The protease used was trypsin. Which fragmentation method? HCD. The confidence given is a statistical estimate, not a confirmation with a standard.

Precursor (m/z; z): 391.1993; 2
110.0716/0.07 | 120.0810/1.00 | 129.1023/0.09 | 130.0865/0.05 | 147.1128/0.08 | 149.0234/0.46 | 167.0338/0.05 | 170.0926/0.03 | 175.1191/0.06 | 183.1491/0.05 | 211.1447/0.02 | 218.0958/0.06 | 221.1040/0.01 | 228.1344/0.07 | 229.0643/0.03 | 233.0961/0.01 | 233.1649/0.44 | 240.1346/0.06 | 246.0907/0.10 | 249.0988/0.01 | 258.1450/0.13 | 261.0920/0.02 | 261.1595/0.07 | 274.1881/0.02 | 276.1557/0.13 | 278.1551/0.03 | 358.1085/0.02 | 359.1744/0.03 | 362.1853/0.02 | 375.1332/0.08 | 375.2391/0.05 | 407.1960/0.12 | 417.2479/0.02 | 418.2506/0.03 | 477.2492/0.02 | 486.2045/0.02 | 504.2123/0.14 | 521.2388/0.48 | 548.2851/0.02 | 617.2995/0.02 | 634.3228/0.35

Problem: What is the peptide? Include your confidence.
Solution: FLNMEK
Confidence in the match: confident

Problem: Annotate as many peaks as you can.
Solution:
ion	m/z
immonium F	120.0810
y1-H2O	129.1023
y1-NH3	130.0865
y1	147.1128
int(NM-CO)	218.0958
int(LN)	228.1344
int(ME-CO)	233.0961
a2	233.1649
int(NM)	246.0907
y2-H2O	258.1450
int(ME)	261.0920
b2	261.1595
y2	276.1557
int(LNM)	359.1744
int(NME)	375.1332
y3	407.1960
y4-NH3	504.2123
y4	521.2388
y5-NH3	617.2995
y5	634.3228

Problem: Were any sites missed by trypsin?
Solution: Zero.

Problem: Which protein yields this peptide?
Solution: Transcription initiation factor TFIID subunit 2 (TAF2, Q6P1X5), residues 836 to 841.

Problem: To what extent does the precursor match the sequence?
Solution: That is an error of 0.0 ppm, since the calculated m/z is 391.1993.

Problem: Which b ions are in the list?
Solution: b2.